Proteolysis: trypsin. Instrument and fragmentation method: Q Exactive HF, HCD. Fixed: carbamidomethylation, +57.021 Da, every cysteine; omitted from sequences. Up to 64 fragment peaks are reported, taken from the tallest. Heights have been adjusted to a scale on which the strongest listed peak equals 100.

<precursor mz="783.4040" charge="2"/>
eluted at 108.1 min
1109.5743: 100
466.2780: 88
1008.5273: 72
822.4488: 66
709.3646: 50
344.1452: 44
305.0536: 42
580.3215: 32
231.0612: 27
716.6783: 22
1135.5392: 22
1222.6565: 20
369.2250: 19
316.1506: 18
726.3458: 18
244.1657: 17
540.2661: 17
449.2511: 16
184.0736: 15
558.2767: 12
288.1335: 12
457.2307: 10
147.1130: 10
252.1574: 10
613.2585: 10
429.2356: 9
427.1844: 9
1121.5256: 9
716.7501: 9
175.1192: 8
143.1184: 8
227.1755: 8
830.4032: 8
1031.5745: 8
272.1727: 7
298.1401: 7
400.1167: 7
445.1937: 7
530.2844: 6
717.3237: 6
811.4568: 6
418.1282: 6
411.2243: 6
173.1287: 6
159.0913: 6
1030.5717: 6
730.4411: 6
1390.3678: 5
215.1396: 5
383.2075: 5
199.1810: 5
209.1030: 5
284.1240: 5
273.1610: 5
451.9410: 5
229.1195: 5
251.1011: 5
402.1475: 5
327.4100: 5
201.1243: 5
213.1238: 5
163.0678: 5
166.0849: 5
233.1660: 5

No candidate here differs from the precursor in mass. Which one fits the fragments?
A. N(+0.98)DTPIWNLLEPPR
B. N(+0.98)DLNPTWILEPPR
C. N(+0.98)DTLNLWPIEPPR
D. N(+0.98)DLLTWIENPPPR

D: N(+0.98)DLLTWIENPPPR. Matching the b and y ions to the spectrum gives 4 for A, 6 for B, 5 for C and 14 for D.

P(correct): 0.99
Ion assignments: 1109.5743 = y9, 466.2780 = y4, 1008.5273 = y8, 822.4488 = y7, 709.3646 = y6, 344.1452 = b3, 580.3215 = y5, 231.0612 = b2, 1222.6565 = y10, 369.2250 = y3, 316.1506 = a3, 726.3458 = b6-H2O, 540.2661 = b5-H2O, 449.2511 = y4-NH3, 558.2767 = b5, 288.1335 = int TW, 457.2307 = b4, 429.2356 = a4, 175.1192 = y1, 227.1755 = int LL, 272.1727 = y2, 530.2844 = a5, 159.0913 = immonium W, 215.1396 = int LT, 199.1810 = int LL-CO, 229.1195 = int DL, 201.1243 = int DL-CO